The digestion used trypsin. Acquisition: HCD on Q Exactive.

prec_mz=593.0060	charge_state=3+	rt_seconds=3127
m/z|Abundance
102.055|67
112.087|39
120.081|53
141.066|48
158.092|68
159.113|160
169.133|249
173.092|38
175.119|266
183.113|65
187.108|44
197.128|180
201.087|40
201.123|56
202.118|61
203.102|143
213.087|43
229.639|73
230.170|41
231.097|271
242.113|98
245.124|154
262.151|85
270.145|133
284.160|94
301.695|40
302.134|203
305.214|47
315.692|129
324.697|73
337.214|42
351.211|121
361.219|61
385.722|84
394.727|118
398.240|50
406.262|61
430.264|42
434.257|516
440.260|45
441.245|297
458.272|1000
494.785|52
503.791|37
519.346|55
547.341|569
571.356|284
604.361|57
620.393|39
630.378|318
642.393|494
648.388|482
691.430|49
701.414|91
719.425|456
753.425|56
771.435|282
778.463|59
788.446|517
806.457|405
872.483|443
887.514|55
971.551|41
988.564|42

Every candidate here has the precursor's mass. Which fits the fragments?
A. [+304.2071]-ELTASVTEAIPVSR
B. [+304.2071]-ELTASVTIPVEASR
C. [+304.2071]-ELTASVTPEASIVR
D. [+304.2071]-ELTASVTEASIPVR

Final answer: A, [+304.2071]-ELTASVTEAIPVSR.

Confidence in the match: near certain, 99%
Marked peaks:
- 458.272: y4
- 547.341: b2
- 788.446: b5-H2O
- 434.257: b1
- 642.393: y6
- 648.388: b3
- 719.425: b4
- 872.483: y8
- 806.457: b5
- 630.378: b3-H2O
- 441.245: y4-NH3
- 571.356: y5
- 771.435: y7
- 231.097: int(TE)
- 175.119: y1
- 169.133: int(PV-CO)
- 302.134: int(TEA)
- 197.128: int(PV)
- 159.113: int(SV-CO)
- 245.124: y2-NH3
- 203.102: int(TE-CO)
- 284.160: int(PVS)
- 701.414: b4-H2O
- 262.151: y2
- 229.639: y4++
- 158.092: y1-NH3
- 102.055: immonium E
- 183.113: int(VT-H2O)
- 406.262: a1
- 361.219: y3
- 778.463: a5
- 753.425: y7-H2O
- 201.123: int(VT)
- 519.346: a2
- 887.514: b6-H2O
- 691.430: a4
- 305.214: tag ion
- 440.260: y4-H2O
- 187.108: int(SV)
- 213.087: int(TE-H2O)
- 988.564: b7-H2O
- 971.551: y9
- 201.087: int(EA)
- 620.393: a3
- 112.087: immonium R-NH3
- 173.092: int(TA)